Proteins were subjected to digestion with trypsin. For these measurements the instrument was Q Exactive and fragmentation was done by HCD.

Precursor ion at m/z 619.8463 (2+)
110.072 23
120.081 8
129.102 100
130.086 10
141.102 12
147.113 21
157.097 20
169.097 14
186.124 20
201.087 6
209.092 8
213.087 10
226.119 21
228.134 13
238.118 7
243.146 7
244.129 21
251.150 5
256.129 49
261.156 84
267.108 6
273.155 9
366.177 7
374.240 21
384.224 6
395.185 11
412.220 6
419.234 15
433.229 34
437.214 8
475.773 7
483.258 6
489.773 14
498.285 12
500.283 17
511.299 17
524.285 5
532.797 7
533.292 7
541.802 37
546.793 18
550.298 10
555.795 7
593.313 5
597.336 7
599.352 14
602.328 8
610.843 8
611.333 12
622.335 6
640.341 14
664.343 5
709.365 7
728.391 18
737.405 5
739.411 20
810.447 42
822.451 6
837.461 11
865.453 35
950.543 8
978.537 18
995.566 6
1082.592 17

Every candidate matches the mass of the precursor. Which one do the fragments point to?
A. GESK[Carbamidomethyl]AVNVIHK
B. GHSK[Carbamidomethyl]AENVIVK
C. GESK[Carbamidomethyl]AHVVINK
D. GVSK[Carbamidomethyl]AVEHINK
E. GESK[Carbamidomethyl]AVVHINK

Pick D, GVSK[Carbamidomethyl]AVEHINK. The b and y ion matches total 2 for A, 2 for B, 8 for C, 21 for D and 10 for E.

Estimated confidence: 90%
Annotation:
* 110.072 = imm(H)
* 129.102 = a2
* 130.086 = y1-NH3
* 147.113 = y1
* 157.097 = b2
* 226.119 = b3-H2O
* 228.134 = internal-IN
* 243.146 = y2-H2O
* 244.129 = b3
* 251.150 = internal-HI
* 261.156 = y2
* 267.108 = internal-EH
* 273.155 = internal-SK[Carbamidomethyl]
* 366.177 = internal-VEH
* 374.240 = y3
* 412.220 = b4-NH3
* 433.229 = b8²⁺
* 437.214 = internal-AVEH
* 483.258 = b5-NH3
* 489.773 = b9²⁺
* 498.285 = y8²⁺
* 500.283 = b5
* 511.299 = y4
* 532.797 = y9-H2O²⁺
* 533.292 = y9-NH3²⁺
* 541.802 = y9²⁺
* 546.793 = b10²⁺
* 599.352 = b6
* 610.843 = parent-H2O²⁺
* 611.333 = parent-NH3²⁺
* 622.335 = y5-H2O
* 640.341 = y5
* 728.391 = b7
* 739.411 = y6
* 810.447 = y7
* 837.461 = a8
* 865.453 = b8
* 950.543 = a9
* 978.537 = b9
* 995.566 = y8
* 1082.592 = y9